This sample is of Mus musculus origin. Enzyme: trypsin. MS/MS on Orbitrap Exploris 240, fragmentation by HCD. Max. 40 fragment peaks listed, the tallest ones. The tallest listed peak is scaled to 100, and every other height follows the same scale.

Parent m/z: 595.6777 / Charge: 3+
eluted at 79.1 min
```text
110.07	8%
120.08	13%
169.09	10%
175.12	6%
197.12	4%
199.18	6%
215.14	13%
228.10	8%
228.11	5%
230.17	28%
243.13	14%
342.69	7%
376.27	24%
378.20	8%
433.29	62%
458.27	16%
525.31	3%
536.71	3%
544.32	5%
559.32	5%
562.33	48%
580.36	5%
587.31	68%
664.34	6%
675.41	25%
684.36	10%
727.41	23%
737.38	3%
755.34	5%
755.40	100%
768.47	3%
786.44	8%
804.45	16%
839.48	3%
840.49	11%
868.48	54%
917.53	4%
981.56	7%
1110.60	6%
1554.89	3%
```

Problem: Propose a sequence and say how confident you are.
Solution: (+229.16)-K(+100.02)EPALLELEGK(+229.16)
P(correct): 0.90

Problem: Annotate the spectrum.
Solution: 376.27 [y1], 433.29 [y2], 562.33 [y3], 675.41 [y4], 804.45 [y5], 917.53 [y6], 458.27 [b1], 587.31 [b2], 684.36 [b3], 342.69 [b3(2+)], 755.40 [b4], 378.20 [b4(2+)], 868.48 [b5], 981.56 [b6], 1110.60 [b7], 544.32 [y3-H2O], 786.44 [y5-H2O], 737.38 [b4-H2O], 559.32 [a2], 727.41 [a4], 840.49 [a5], 169.09 [int. PA], 215.14 [int. LE-CO], 243.13 [int. LE], 230.17 [tag ion]

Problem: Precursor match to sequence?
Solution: The error is -12.6 ppm relative to the theoretical m/z of 595.6852.

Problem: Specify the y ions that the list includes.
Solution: y1, y2, y3, y4, y5 and y6.

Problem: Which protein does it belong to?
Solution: Adenylyl cyclase-associated protein 1 (Cap1, P40124), residues 316 to 326.